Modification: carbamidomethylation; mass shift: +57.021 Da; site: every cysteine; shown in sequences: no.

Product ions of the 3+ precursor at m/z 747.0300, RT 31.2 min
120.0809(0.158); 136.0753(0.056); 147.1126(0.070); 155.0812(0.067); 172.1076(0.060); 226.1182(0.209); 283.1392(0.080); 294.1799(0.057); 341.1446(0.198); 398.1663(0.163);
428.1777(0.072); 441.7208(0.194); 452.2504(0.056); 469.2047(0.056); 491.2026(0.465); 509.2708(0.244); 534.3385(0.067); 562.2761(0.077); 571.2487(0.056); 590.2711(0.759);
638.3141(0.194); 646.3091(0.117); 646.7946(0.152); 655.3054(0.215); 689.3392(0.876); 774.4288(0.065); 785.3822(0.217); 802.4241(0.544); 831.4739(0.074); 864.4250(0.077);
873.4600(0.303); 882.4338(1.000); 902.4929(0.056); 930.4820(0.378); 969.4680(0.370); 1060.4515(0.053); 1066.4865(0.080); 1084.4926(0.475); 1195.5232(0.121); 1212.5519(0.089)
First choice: [Carbamyl]-YFHVVIAGPQDSPFEGGTFK [high]
Molecular formula: C105H147N25O30
Monoisotopic mass: 2238.0746 Da
Precursor mass error: -2.9 ppm
Explained intensity: 94%
Cleavages seen: 16 of 19
Source protein: Ubiquitin-conjugating enzyme E2 N (UBE2N, P61088)
Location: 34-53
Species: Homo sapiens
Precursor neutral mass: 2238.068 Da
Stretches of unproven order: Y1-H3, G17-T18
Fragment matches:
120.0809(0.158) imm. F; 136.0753(0.056) imm. Y; 147.1126(0.070) y1; 155.0812(0.067) int GP; 172.1076(0.060) ?; 226.1182(0.209) int PQ; 283.1392(0.080) int GPQ; 294.1799(0.057) y2; 341.1446(0.198) int PQD; 398.1663(0.163) int GPQD;
428.1777(0.072) int PQDS; 441.7208(0.194) y8^2; 452.2504(0.056) y4; 469.2047(0.056) ?; 491.2026(0.465) b3; 509.2708(0.244) y5; 534.3385(0.067) ?; 562.2761(0.077) a4; 571.2487(0.056) ?; 590.2711(0.759) b4;
638.3141(0.194) y6; 646.3091(0.117) ?; 646.7946(0.152) y12-NH3^2; 655.3054(0.215) y12^2; 689.3392(0.876) b5; 774.4288(0.065) a6; 785.3822(0.217) y7; 802.4241(0.544) b6; 831.4739(0.074) ?; 864.4250(0.077) y8-H2O;
873.4600(0.303) b7; 882.4338(1.000) y8; 902.4929(0.056) a8; 930.4820(0.378) b8; 969.4680(0.370) y9; 1060.4515(0.053) ?; 1066.4865(0.080) y10-H2O; 1084.4926(0.475) y10; 1195.5232(0.121) y11-NH3; 1212.5519(0.089) y11

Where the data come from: Origin (species): Homo sapiens. Sample conditions: run type: fraction series; strain: HEK293; material: cells; fraction: 08. Digestion of the proteins employed trypsin. Fragmentation mode: HCD.